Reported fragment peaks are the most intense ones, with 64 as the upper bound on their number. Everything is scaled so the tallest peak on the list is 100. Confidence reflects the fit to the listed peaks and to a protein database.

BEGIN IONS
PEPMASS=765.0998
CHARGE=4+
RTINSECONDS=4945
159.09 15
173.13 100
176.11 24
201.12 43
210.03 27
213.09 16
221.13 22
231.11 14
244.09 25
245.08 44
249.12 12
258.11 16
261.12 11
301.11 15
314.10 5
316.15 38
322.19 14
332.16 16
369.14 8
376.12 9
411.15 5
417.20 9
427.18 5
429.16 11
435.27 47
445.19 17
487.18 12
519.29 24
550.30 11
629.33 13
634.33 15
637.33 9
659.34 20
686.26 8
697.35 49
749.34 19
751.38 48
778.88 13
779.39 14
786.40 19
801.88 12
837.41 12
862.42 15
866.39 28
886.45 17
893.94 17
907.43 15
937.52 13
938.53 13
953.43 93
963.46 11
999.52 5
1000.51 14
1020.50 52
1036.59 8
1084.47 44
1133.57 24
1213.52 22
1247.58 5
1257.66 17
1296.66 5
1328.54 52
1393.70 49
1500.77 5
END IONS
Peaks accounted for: 159.09 -> Imm-W, 244.09 -> b2+, 301.11 -> b3+, 487.18 -> b5+, 629.33 -> y12++, 659.34 -> y6+, 786.40 -> y15++, 893.94 -> y17++, 1000.51 -> y9+, 1257.66 -> y12+, 1500.77 -> y14+
Likeliest peptide: DQGADPDTDQEVNTAGWGSLNNLGSRPDK (strong)
Modified residues: none
Formula: C125H193N39O51
Precursor mass error: -0.2 ppm
Explained intensity: 12%
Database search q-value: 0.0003
Protein: trypsin (LOC101448046, M4V2E4)
Residues: 102-130
Species: Salmo salar
Measured neutral mass: 3056.370 Da

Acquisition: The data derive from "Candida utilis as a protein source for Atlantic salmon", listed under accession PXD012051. Organism(s): Salmo salar. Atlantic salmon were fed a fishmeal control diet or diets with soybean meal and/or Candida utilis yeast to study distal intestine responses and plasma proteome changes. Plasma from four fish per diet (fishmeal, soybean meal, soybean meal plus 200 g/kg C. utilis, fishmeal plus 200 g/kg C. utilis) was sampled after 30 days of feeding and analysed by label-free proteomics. Sample details: material: blood plasma. The digestion used trypsin. Mass spectrometer: Q Exactive.